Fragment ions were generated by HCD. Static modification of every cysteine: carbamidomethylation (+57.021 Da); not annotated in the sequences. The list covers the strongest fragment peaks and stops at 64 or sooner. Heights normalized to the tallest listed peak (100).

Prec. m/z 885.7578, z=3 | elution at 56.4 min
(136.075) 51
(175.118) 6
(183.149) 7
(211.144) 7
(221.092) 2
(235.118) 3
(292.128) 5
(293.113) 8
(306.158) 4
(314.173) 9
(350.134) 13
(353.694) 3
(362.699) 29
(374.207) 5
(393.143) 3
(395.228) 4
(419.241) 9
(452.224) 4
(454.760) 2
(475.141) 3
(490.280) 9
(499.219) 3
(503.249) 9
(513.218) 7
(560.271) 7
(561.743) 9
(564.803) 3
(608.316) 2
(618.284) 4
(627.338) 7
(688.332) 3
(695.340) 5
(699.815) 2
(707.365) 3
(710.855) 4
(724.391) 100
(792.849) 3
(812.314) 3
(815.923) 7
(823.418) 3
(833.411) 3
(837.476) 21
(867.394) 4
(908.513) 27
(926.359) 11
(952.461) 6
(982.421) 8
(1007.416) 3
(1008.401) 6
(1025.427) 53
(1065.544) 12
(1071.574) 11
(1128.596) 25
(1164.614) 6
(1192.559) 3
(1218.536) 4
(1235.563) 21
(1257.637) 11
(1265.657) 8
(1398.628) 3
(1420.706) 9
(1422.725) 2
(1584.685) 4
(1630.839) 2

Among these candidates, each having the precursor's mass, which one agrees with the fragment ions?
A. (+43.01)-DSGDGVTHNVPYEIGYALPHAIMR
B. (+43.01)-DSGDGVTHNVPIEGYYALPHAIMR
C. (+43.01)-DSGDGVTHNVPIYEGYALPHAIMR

C

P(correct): 99%
Interpreted peaks:
immonium Y: 136.075
y1: 175.118
int PI-CO: 183.149
int PI: 211.144
int GY: 221.092
int PH: 235.118
int GYA: 292.128
int YE: 293.113
y2: 306.158
y5^2: 314.173
int YEG: 350.134
y6^2: 362.699
int PIY: 374.207
y3: 419.241
int VTHN: 452.224
y8^2: 454.760
b5: 475.141
y4: 490.280
int PIYE: 503.249
b10^2: 513.218
int PIYEG: 560.271
b11^2: 561.743
y10^2: 564.803
b12^2: 618.284
y5: 627.338
b13^2: 699.815
y6-NH3: 707.365
y12^2: 710.855
y6: 724.391
b15^2: 792.849
b8: 812.314
y14^2: 815.923
y7: 837.476
y8: 908.513
b9: 926.359
b10-H2O: 1007.416
b10-NH3: 1008.401
b10: 1025.427
y9: 1071.574
y10: 1128.596
b12-NH3: 1218.536
b12: 1235.563
y11: 1257.637
b13: 1398.628
y12: 1420.706
b15: 1584.685
y14: 1630.839